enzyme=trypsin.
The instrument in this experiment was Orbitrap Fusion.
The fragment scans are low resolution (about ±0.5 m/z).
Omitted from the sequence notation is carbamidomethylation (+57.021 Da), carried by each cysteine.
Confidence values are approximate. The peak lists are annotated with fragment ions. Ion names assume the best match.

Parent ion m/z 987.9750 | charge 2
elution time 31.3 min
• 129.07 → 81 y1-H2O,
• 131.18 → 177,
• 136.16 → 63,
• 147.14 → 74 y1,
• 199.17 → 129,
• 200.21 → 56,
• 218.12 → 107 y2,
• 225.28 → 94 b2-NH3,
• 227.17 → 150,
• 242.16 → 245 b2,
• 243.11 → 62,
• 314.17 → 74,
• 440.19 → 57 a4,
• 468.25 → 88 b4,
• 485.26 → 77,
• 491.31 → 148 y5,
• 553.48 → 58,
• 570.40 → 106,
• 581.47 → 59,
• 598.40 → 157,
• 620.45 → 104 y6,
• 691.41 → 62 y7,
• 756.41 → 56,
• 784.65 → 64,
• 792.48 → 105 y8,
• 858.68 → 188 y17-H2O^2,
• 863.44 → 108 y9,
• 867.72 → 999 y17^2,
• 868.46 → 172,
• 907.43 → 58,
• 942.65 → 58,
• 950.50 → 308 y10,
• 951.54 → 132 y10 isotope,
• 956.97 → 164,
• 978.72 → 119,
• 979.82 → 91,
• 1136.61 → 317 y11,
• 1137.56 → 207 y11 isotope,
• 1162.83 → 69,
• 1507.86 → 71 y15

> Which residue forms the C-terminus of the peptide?
Lysine (K)

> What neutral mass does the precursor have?
Computed: 1973.935 Da. Method: (m/z − 1.00728) × 2.

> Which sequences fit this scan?
LQPESGNLWSATAESGEAK
Probability correct: 0.99

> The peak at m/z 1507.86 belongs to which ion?
m/z 1507.86 = y15; the last 15 residues (SGNLWSATAESGEAK), charge 1+.

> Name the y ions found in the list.
y1, y2, y5, y6, y7, y8, y9, y10, y11, y15 and y17.

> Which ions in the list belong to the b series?
b2 and b4.

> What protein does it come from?
Flagellar hook protein FlgE (flgE, P57422), residues 327 to 345.